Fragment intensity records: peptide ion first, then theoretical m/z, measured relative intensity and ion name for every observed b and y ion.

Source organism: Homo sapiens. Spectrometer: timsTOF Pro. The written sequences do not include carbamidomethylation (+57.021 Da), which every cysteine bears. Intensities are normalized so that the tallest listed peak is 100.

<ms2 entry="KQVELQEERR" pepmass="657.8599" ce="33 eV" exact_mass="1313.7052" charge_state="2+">
<moz>485.272 589.305 717.364 726.414 830.448 855.457 959.490 1140.601 1186.617</moz>
<int>71.5 55.4 76.9 67.7 89.2 100.0 66.2 56.9 41.5</int>
<label>"b4" "y4" "y5" "b6" "y6" "b7" "y7" "b9" "y9"</label>
</ms2>

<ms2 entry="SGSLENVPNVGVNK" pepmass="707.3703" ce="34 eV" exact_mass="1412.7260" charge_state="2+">
<moz>261.156 345.177 417.246 474.219 516.314 630.357 687.331 727.410 784.384 826.478 940.521 997.495 1069.564</moz>
<int>46.4 24.1 36.8 44.6 26.4 40.5 100.0 97.7 20.0 40.0 35.0 22.7 22.7</int>
<label>"y2" "b4" "y4" "b5" "y5" "y6" "b7" "y7" "b8" "y8" "y9" "b10" "y10"</label>
</ms2>

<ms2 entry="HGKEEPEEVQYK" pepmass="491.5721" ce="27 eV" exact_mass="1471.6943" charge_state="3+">
<moz>291.138 438.235 446.724 468.707 518.241 537.303 581.268 582.270 666.346 678.321 795.388 892.441 936.406 1021.484 1163.533</moz>
<int>100.0 19.0 82.8 47.7 45.4 32.2 52.3 70.7 5.2 39.6 51.7 44.3 52.3 27.6 33.3</int>
<label>"b5^2+" "y3" "y7^2+" "b8^2+" "b9^2+" "y4" "b5" "b10^2+" "y5" "b6" "y6" "y7" "b8" "y8" "b10"</label>
</ms2>

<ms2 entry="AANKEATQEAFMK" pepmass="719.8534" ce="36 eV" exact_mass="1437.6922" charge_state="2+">
<moz>385.219 496.259 514.262 625.301 686.347 753.360 925.445 943.448 1054.487 1182.582 1292.594 1296.625</moz>
<int>22.3 79.3 64.5 44.6 85.9 58.7 93.4 68.6 37.2 74.4 100.0 50.4</int>
<label>"b4" "y4" "b5" "y5" "b7" "y6" "y8" "b9" "y9" "y10" "b12" "y11"</label>
</ms2>

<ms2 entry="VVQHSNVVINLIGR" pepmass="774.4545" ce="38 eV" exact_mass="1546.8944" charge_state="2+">
<moz>232.140 327.203 458.309 464.262 551.294 572.352 665.337 685.436 764.405 784.504 863.473 883.572 976.557 997.615 1084.647 1090.600 1203.684 1221.706 1349.765</moz>
<int>70.2 30.9 42.0 58.0 50.3 53.6 40.9 29.8 53.0 85.6 74.6 70.7 37.6 100.0 80.7 75.7 24.3 45.3 32.1</int>
<label>"y2" "b3" "y4" "b4" "b5" "y5" "b6" "y6" "b7" "y7" "b8" "y8" "b9" "y9" "y10" "b10" "b11" "y11" "y12"</label>
</ms2>

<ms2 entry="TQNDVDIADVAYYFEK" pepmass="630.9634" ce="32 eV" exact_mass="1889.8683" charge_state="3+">
<moz>423.224 459.183 558.252 586.287 673.279 749.350 786.363 820.388 857.400 919.456 972.427 1034.483 1105.520</moz>
<int>52.3 46.8 32.9 50.4 60.2 66.7 42.6 55.1 25.5 18.1 31.0 100.0 24.1</int>
<label>"y3" "b4" "b5" "y4" "b6" "y5" "b7" "y6" "b8" "y7" "b9" "y8" "y9"</label>
</ms2>

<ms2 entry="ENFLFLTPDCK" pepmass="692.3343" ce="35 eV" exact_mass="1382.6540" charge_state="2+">
<moz>244.093 307.143 391.161 422.170 504.245 519.223 620.271 733.355 764.398 880.423 993.507 1140.576 1237.556</moz>
<int>60.5 41.6 42.6 55.3 62.1 100.0 64.2 40.5 57.4 73.7 41.6 47.4 30.0</int>
<label>"b2" "y2" "b3" "y3" "b4" "y4" "y5" "y6" "b6" "y7" "y8" "y9" "b10"</label>
</ms2>

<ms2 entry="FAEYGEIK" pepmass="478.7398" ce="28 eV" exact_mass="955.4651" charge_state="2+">
<moz>219.113 260.197 348.155 389.239 446.261 511.219 609.324 738.367 809.404</moz>
<int>41.5 71.5 36.5 53.0 24.0 44.5 77.0 100.0 90.0</int>
<label>"b2" "y2" "b3" "y3" "y4" "b4" "y5" "y6" "y7"</label>
</ms2>